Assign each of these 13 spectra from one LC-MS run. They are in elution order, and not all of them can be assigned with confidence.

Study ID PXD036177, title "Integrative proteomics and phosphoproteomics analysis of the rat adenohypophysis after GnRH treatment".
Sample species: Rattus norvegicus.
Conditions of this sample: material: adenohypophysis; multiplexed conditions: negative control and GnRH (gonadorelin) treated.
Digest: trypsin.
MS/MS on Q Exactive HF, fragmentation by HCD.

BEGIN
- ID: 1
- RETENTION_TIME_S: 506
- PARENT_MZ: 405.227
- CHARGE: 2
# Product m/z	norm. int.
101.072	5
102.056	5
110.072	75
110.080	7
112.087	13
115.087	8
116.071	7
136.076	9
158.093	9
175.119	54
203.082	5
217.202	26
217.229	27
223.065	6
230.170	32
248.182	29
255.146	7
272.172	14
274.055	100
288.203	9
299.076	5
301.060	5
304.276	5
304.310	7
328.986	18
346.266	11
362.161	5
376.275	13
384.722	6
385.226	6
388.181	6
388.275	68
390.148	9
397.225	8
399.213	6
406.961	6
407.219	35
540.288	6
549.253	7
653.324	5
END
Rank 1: not identified

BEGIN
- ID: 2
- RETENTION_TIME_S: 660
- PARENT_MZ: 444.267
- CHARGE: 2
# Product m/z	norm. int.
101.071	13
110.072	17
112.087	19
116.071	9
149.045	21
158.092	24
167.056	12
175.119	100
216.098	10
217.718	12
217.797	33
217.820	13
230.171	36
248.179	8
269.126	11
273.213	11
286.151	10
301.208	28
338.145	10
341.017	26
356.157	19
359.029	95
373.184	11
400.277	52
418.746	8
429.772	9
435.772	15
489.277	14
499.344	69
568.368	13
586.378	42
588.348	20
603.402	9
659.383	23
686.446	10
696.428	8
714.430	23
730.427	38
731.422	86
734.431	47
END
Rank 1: unknown

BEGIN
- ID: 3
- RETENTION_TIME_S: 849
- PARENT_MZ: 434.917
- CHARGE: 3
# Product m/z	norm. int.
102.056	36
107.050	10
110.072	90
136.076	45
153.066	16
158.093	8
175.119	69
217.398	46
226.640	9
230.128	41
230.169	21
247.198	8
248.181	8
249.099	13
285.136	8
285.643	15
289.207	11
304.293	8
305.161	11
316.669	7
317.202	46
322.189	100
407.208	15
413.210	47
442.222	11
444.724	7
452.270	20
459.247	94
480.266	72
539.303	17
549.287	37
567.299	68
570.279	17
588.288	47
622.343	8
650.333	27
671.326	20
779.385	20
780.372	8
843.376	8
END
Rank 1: unassigned

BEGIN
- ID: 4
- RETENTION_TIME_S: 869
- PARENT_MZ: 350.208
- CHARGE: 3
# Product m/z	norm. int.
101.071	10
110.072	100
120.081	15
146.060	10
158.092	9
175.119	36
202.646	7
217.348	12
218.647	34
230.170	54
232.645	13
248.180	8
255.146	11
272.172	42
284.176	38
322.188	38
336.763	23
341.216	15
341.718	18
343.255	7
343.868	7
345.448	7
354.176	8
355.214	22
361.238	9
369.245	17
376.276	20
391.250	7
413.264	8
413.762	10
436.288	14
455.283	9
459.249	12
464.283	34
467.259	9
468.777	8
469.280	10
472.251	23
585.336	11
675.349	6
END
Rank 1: [TMT6plex]-PHLAEPR [low]
Ion assignments: Imm-H at 110.072, y1-NH3 at 158.092, y1 at 175.119, tag ion at 230.170, b2(2+) at 232.645, y2-NH3 at 255.146, y2 at 272.172, int(HLA) at 322.188, a2 at 436.288, b2 at 464.283, y4 at 472.251, y5 at 585.336

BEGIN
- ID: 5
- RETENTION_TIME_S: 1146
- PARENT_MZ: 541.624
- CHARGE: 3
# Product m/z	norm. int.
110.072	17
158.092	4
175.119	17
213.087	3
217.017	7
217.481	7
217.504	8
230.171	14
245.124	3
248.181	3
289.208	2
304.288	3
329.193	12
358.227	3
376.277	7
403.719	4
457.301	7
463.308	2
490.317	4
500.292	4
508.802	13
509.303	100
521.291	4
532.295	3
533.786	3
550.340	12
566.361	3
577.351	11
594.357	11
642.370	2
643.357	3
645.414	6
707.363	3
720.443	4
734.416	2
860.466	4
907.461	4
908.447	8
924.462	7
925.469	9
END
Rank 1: unknown

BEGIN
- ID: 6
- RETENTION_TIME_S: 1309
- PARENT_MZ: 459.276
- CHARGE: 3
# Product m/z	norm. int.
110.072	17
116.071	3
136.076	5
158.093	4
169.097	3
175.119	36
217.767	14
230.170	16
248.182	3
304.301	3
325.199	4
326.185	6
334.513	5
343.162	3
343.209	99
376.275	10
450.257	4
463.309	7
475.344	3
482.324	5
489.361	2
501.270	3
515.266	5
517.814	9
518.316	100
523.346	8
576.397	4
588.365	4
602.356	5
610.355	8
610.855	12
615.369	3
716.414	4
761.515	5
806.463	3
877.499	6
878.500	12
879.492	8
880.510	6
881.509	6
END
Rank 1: no peptide assigned

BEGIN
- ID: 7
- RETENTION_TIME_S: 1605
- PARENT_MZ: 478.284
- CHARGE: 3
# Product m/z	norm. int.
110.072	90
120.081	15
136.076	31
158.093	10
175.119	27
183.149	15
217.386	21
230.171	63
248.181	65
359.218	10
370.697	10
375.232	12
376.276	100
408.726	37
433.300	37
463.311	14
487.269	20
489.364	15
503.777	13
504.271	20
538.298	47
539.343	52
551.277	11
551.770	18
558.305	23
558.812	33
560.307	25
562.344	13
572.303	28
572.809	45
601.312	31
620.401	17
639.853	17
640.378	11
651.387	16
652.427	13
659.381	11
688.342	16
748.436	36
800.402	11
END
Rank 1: [TMT6plex]-VC[Carbamidomethyl]AVNQVGK[TMT6plex] [medium]
Ion assignments: tag ion at 230.171, y1 at 376.276, y2 at 433.300, b3 at 560.307, b4 at 659.381
Probable co-eluting peptide: [TMT6plex]-EQNSPIYISR (3+), giving y1 at 175.119, b2 at 487.269, y4 at 538.298, b3 at 601.312, y5 at 651.387, b4 at 688.342, y6 at 748.436

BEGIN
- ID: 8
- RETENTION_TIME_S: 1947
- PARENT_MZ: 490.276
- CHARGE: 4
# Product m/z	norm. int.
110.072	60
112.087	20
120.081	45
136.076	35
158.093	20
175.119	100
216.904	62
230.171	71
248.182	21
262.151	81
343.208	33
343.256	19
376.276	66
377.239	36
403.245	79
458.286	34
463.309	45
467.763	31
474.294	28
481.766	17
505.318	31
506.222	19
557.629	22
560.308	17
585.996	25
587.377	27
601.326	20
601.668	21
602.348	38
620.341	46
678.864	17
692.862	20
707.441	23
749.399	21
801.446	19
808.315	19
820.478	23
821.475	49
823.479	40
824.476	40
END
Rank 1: no reliable match

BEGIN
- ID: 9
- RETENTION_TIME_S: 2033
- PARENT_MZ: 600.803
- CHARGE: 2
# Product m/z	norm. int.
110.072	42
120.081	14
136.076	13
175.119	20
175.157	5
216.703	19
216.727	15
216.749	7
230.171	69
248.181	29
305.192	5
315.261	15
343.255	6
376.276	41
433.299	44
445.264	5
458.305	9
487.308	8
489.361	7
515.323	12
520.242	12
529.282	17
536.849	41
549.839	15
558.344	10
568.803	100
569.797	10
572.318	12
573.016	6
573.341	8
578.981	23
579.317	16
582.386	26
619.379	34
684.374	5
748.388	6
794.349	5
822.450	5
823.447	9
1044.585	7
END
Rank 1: no reliable match

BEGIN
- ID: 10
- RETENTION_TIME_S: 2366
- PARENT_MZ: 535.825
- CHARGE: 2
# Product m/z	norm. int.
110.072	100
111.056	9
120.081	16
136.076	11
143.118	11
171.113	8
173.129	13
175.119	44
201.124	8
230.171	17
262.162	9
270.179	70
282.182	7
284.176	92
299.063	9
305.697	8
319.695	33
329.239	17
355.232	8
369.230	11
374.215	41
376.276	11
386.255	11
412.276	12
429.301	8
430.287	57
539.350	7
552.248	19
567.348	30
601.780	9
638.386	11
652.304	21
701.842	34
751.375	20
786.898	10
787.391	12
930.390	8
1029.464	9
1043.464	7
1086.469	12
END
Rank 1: unassigned

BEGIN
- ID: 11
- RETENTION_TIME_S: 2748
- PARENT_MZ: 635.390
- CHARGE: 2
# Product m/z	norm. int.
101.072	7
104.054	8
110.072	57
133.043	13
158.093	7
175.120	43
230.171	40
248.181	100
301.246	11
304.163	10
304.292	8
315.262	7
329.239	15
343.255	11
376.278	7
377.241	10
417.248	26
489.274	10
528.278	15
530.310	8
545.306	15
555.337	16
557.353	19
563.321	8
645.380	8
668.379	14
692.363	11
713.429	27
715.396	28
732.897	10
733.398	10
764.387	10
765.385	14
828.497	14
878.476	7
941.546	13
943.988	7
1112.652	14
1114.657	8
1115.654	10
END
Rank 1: no reliable match

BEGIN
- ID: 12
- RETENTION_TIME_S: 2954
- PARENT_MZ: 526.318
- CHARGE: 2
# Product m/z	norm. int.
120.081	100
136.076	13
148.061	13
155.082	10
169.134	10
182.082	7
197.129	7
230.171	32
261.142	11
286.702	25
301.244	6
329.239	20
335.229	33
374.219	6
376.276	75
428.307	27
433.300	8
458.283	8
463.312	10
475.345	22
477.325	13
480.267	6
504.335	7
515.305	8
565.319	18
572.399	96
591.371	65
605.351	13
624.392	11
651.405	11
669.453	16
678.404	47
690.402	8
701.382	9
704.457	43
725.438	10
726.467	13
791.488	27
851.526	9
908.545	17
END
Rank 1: [TMT6plex]-AYTLLIE [low]
Ion assignments: Imm-Y at 136.076, y1 at 148.061, tag ion at 230.171, y2 at 261.142, b3 at 565.319, b4 at 678.404, b5 at 791.488
Probable co-eluting peptide: [TMT6plex]-VVYIFGPPVK[TMT6plex] (3+), giving y1 at 376.276, b2 at 428.307, y2 at 475.345, y3 at 572.399, b3 at 591.371, y4 at 669.453, b4 at 704.457, y5 at 726.467, b5 at 851.526, b6 at 908.545

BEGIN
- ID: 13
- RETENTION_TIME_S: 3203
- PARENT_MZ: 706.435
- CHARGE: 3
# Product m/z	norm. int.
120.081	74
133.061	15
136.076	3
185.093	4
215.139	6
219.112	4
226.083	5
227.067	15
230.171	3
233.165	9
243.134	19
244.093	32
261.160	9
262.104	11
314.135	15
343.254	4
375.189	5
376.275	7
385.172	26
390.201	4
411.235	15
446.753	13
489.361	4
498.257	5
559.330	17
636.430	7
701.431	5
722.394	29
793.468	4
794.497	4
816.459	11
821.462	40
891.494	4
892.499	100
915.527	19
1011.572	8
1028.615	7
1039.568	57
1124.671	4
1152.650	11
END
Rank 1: [TMT6plex]-IAPSPVVSSGPFLFIK[TMT6plex] [low]
Ion assignments: Imm-F at 120.081, tag ion at 230.171, b1 at 343.254, y1 at 376.275, y2 at 489.361, y3 at 636.430, b6 at 794.497